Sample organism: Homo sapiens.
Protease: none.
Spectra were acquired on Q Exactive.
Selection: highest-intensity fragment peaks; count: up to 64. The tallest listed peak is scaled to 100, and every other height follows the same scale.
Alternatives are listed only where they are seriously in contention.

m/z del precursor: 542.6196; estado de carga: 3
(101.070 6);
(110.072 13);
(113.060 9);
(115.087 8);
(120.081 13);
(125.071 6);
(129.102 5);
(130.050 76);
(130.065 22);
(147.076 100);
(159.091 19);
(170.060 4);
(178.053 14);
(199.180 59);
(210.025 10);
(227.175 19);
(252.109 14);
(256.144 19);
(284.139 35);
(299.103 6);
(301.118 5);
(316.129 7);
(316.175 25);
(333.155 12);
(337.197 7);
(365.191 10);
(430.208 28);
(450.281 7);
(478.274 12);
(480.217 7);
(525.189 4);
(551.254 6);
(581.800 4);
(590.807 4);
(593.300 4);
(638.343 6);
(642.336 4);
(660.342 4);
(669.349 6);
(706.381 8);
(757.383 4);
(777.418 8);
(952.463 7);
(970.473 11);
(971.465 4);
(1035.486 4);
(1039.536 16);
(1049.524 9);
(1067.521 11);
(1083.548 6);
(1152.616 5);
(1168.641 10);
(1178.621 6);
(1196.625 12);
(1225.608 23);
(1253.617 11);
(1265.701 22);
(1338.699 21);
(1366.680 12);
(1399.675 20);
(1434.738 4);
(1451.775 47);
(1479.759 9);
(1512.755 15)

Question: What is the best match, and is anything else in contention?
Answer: ILGGHLDAKGSFPWQ - very strong

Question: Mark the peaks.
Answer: Imm-Q = 101.070, Imm-H = 110.072, Imm-F = 120.081, y1-NH3 = 130.050, y1 = 147.076, Imm-W = 159.091, a2 = 199.180, b2 = 227.175, internal GGH = 252.109, internal PW-CO = 256.144, internal PW = 284.139, y2-NH3 = 316.129, y2 = 333.155, internal LGGH = 365.191, y3 = 430.208, a5 = 450.281, b5 = 478.274, b13-H2O^2+ = 638.343, b7 = 706.381, b8 = 777.418, y9 = 1035.486, a12 = 1168.641, b12-H2O = 1178.621, b12 = 1196.625, y13 = 1399.675, a14 = 1451.775, b14 = 1479.759, y14 = 1512.755

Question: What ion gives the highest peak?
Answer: m/z 147.076: y1, the last residue (Q), charge 1+.